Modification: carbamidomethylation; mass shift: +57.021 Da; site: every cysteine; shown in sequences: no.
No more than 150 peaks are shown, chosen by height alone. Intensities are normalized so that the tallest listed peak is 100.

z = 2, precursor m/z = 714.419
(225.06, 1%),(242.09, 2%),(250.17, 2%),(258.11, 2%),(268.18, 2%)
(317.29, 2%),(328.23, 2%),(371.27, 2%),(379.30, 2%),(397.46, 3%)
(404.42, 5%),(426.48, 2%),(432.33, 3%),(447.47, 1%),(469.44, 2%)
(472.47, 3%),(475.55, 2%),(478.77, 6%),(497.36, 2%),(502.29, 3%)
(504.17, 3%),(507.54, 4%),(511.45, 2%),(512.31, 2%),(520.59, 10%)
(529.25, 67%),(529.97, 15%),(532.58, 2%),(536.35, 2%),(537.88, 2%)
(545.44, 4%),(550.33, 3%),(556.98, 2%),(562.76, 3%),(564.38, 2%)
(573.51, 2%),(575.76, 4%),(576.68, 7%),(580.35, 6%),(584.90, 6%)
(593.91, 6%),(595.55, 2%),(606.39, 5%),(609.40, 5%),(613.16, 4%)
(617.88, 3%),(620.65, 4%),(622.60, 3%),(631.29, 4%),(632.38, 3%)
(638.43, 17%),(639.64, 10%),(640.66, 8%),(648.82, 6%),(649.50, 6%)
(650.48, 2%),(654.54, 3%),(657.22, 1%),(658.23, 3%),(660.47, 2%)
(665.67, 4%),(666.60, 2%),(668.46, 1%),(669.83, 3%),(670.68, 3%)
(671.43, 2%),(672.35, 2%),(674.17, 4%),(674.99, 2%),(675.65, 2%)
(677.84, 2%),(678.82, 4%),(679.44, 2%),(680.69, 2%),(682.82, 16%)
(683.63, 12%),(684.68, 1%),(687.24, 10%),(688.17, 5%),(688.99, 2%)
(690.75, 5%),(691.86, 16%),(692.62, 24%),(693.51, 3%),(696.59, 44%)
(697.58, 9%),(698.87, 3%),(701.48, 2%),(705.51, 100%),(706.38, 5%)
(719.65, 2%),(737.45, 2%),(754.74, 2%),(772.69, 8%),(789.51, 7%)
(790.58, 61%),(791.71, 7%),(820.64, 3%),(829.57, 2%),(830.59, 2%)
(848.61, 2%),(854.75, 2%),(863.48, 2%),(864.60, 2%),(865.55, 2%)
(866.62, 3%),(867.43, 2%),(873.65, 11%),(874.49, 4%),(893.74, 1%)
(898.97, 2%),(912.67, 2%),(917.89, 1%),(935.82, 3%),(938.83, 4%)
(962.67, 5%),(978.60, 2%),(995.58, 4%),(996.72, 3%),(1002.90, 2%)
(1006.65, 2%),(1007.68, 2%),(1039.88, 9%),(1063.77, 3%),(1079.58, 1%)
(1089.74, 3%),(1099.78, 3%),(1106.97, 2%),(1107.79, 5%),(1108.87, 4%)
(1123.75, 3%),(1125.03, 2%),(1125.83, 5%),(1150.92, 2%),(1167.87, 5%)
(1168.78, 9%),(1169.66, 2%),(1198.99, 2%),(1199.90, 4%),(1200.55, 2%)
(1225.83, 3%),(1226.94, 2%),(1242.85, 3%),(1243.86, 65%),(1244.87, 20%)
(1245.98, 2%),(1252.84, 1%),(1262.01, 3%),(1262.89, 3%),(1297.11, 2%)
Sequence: IQETR[+10.0083]PLSATK[+8.0142]R[+10.0083] (prob. 99%)
Modified residues: a heavy SILAC label on R5, a heavy SILAC label on K11 and a heavy SILAC label on R12 | Monoisotopic mass: 1426.8250 Da | From protein: Small ribosomal subunit protein uS17 (rpsQ, A6QJ83) | Taxon: Staphylococcus aureus | Measured neutral mass: 1426.823 Da | Residues whose order the peaks leave open: I1-Q2, T4-R5, P6-L7, S8-A9
Interpreted peaks: 580.35 -> y5; 790.58 -> y7; 529.25 -> y9++; 242.09 -> b2; 371.27 -> b3; 638.43 -> b5; 1006.65 -> b9; 1107.79 -> b10; 1243.86 -> b11; 520.59 -> y9-H2O++; 1168.78 -> y10-H2O; 1089.74 -> b10-H2O; 1225.83 -> b11-H2O; 705.51 -> p-H2O++; 791.71 -> y7 13C; 1007.68 -> b9 13C; 1108.87 -> b10 13C; 1169.66 -> y10-H2O 13C; 1226.94 -> b11-H2O 13C; 1244.87 -> b11 13C

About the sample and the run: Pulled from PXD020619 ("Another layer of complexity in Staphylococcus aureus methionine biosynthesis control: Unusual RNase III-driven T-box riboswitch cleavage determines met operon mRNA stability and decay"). This sample is of Staphylococcus aureus subsp. aureus str. Newman origin. Digest: trypsin. Fragmentation method: CID. Fragment masses are of low resolution, good to about 0.5 m/z.